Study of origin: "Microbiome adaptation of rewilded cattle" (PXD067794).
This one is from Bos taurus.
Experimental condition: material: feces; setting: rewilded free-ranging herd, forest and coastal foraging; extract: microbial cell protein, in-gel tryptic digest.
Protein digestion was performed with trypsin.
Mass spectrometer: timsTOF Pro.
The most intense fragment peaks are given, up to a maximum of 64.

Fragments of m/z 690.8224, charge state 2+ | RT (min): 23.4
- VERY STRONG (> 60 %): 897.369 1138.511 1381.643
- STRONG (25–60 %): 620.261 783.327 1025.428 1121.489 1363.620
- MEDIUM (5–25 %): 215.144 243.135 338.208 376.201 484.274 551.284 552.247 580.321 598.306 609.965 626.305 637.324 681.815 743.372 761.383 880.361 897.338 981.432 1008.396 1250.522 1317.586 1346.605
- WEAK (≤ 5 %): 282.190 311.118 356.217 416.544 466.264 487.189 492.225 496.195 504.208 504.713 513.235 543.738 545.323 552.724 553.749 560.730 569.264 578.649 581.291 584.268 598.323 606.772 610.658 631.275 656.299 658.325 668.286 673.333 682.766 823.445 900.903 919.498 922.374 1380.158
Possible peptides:
- EILQNYEDNSR (99%)
Molecular formula: C57H89N17O23 | Calculated monoisotopic mass: 1379.6317 Da | Error: -1.1 ppm | Share of listed intensity explained: 57% | Cleavages seen: 7 of 10 | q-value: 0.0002 | Stretches of unproven order: E7-D8, N9-R11
Explained peaks: 243.135 = b2, 338.208 = b3-H2O, 356.217 = b3, 376.201 = y3, 466.264 = b4-H2O, 484.274 = b4, 504.208 = y8-H2O++, 504.713 = y8-NH3++, 581.291 = b5-NH3, 598.323 = b5, 620.261 = y5, 626.305 = y10++, 681.815 = prec-H2O++, 743.372 = b6-H2O, 761.383 = b6, 783.327 = y6, 897.369 = y7, 1008.396 = y8-NH3, 1025.428 = y8, 1121.489 = y9-NH3, 1138.511 = y9